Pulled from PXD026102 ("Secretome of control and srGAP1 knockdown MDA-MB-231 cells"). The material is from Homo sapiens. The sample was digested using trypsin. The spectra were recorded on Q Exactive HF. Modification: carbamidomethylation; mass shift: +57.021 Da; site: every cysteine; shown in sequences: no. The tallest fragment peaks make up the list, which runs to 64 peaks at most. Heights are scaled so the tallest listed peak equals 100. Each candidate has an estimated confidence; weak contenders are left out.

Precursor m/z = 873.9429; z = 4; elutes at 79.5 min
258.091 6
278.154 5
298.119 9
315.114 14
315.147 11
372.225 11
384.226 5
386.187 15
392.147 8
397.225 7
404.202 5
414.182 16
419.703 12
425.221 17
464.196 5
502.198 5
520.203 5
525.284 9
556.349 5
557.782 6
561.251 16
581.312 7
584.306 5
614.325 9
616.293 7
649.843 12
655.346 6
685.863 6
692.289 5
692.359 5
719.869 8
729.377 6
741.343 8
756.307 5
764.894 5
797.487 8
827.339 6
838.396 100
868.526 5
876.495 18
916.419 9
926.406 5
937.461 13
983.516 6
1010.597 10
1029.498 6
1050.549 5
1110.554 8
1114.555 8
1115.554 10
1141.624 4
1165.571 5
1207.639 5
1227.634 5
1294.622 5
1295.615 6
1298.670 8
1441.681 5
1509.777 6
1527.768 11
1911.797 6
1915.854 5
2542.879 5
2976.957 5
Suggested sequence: MKYPHMVVGALAASAPIWQFEDLVPCGVFMK
Estimated confidence: fairly high
Modified residues: only the fixed ones | Calculated mass: 3491.7266 Da | Matched intensity: 64% | Bond coverage: 14 of 30 | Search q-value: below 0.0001 | Source protein: Lysosomal Pro-X carboxypeptidase (PRCP, P42785) | Position in protein: 190-220 | Taxon: Homo sapiens | Measured neutral mass: 3491.742 Da | Residues the ladder does not order: M1-A10, A13-A15, P16-Q19, G27-V28, M30-K31
Interpreted peaks:
258.091 6 internal PC
278.154 5 y2
298.119 9 ?
315.114 14 internal PCG
315.147 11 internal WQ
372.225 11 ?
384.226 5 ?
386.187 15 ?
392.147 8 internal FED
397.225 7 internal PIW
404.202 5 ?
414.182 16 internal VPCG
419.703 12 y7++
425.221 17 y3
464.196 5 internal CGVF
502.198 5 ?
520.203 5 internal QFED
525.284 9 internal PIWQ
556.349 5 ?
557.782 6 b10++
561.251 16 internal PCGVF
581.312 7 y5
584.306 5 ?
614.325 9 b11++
616.293 7 ?
649.843 12 b12++
655.346 6 ?
685.863 6 ?
692.289 5 internal PCGVFM
692.359 5 ?
719.869 8 b14-H2O++
729.377 6 ?
741.343 8 y6
756.307 5 ?
764.894 5 ?
797.487 8 ?
827.339 6 ?
838.396 100 y7
868.526 5 ?
876.495 18 ?
916.419 9 ?
926.406 5 ?
937.461 13 y8
983.516 6 ?
1010.597 10 ?
1029.498 6 ?
1050.549 5 y9
1110.554 8 ?
1114.555 8 b10
1115.554 10 b10 isotope
1141.624 4 ?
1165.571 5 y10
1207.639 5 ?
1227.634 5 b11
1294.622 5 y11
1295.615 6 y11 isotope
1298.670 8 b12
1441.681 5 y12
1509.777 6 b15-H2O
1527.768 11 b15
1911.797 6 ?
1915.854 5 ?
2542.879 5 ?
2976.957 5 ?